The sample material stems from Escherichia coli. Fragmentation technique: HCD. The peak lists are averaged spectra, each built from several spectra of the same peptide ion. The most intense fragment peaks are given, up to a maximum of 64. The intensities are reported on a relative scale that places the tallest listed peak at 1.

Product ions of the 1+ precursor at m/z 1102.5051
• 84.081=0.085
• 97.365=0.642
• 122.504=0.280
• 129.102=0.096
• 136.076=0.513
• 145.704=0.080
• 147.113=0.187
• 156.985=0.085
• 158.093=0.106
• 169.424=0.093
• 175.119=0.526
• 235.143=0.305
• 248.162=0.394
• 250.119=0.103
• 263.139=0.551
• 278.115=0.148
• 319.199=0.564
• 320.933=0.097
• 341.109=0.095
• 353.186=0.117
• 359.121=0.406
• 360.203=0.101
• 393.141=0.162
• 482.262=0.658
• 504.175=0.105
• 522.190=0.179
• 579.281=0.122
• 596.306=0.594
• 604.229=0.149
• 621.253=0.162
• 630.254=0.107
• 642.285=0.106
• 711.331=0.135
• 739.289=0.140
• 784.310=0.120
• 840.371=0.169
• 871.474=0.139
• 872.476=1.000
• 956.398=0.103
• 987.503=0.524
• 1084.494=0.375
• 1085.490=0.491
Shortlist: {"YVEDNYATK": 0.99}
Elemental formula: C49H71N11O18 | Theoretical neutral mass: 1101.4979 Da | Backbone bonds with an ion: 7 of 8 | Taxon: Escherichia coli | Residues whose order the peaks leave open: Y1-V2
Ion assignments:
  84.081 K-NH3 immonium
  129.102 y1-H2O
  136.076 Y immonium
  147.113 y1
  235.143 a2
  248.162 y2
  250.119 internal NY-CO
  263.139 b2
  278.115 internal NY
  319.199 y3
  341.109 internal EDN-H2O
  359.121 internal EDN
  393.141 internal DNY
  482.262 y4
  522.190 internal EDNY
  579.281 y5-NH3
  596.306 y5
  604.229 b5-NH3
  621.253 b5
  711.331 y6
  784.310 b6
  840.371 y7
  956.398 b8
  1084.494 precursor-H2O
  1085.490 precursor-NH3